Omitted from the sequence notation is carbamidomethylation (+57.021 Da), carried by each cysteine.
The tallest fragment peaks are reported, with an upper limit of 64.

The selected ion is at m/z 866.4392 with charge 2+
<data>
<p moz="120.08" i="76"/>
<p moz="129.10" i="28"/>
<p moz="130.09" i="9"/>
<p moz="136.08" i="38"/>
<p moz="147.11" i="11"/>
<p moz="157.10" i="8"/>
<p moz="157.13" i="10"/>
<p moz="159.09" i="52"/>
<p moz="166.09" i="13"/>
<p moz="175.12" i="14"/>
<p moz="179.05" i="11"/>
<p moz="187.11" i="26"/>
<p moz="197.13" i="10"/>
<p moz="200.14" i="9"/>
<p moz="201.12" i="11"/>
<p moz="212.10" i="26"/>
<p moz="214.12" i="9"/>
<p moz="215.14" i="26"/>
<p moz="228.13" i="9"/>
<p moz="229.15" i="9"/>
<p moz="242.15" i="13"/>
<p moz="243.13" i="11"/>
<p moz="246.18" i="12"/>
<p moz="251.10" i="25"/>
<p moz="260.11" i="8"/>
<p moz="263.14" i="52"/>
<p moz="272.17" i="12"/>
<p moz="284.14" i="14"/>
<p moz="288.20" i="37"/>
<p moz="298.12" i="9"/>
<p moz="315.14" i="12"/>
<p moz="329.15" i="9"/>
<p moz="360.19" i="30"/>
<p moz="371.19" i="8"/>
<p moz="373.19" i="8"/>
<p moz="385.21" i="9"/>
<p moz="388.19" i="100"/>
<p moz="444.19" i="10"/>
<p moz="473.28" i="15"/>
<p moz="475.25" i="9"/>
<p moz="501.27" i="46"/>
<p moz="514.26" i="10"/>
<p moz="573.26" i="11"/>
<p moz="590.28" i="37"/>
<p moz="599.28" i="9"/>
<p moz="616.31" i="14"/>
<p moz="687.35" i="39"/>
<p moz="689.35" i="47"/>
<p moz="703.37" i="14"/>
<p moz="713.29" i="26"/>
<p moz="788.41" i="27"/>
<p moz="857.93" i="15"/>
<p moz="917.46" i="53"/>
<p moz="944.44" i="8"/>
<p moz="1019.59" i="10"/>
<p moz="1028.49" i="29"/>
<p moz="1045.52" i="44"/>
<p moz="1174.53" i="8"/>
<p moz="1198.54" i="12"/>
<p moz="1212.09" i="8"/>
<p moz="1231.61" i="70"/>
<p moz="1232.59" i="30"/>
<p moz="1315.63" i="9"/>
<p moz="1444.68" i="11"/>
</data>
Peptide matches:
1. [Gln->pyro-Glu]-QYIIWQEVVDNDVK	almost certain, 99%
Formula: C80H118N18O25
Calculated monoisotopic mass: 1730.8516 Da
Mass error: +7.1 ppm
Bond coverage: 10 of 13
From protein: Beta-hexosaminidase (NEMVEDRAFT_v1g237718, A7RET7)
Protein positions: 385-398
Protein's organism: Nematostella vectensis
Observed mass: 1730.864 Da
Order not fixed by the main ion series: Q1-I3, N11-D12
Explained peaks:
129.10: y1-H2O
130.09: y1-NH3
136.08: immonium Y
147.11: y1
159.09: immonium W
229.15: y2-NH3
246.18: y2
315.14: int. WQ
329.15: int. VDN
360.19: a3
388.19: b3
444.19: int. WQE
473.28: a4
475.25: y4
501.27: b4
514.26: y9-H2O++
573.26: y5-NH3
590.28: y5
616.31: y10++
687.35: b5
689.35: y6
788.41: y7
857.93: parent-NH3++
917.46: y8
944.44: b7
1028.49: y9-NH3
1045.52: y9
1231.61: y10

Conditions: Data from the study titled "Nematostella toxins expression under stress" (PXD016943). The origin of the sample is Nematostella vectensis. The sample: material: whole polyps (3 females pooled); strain: North Carolina population; treatment: control (20 °C, normal conditions). The protein sample was treated with trypsin for digestion. Setup: Q Exactive, HCD.